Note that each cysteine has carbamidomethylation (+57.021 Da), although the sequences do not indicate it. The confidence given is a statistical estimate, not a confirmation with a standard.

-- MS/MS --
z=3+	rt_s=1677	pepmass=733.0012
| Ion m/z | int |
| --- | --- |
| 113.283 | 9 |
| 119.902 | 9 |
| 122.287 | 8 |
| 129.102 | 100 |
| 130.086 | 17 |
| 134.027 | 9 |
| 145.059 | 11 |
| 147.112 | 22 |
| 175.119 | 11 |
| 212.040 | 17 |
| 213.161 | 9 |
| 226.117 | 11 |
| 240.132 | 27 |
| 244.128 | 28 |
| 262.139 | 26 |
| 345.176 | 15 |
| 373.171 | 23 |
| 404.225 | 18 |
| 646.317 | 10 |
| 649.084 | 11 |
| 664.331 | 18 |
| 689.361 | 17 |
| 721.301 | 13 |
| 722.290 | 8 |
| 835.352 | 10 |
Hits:
1. SGVEKYPTDKEQNSNEEDK (confidence 0.90)
Mass error: -0.0 ppm
Matched intensity: 67%
Neutral mass: 2195.982 Da
Order taken from the database: S1-G2, K5-Y6, P7-Q12, S14-E17
Annotation: y1-H2O (129.10), y1-NH3 (130.09), b2 (145.06), y1 (147.11), b3-H2O (226.12), b3 (244.13), y2 (262.14), a4 (345.18), b4 (373.17), b6-H2O (646.32), b6 (664.33), y6 (721.30), y7 (835.35)

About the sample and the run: Sample from Homo sapiens. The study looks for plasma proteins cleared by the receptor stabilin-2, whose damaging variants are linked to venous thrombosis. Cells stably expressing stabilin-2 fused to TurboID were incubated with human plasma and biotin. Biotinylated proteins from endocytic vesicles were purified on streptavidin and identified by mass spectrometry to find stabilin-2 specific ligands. Sample conditions: material: cultured cells incubated with human plasma; treatment: human plasma and biotin (TurboID proximity labeling); extract: streptavidin pull-down of biotinylated proteins. The proteins were cleaved with trypsin. Data were collected with HCD fragmentation on Q Exactive.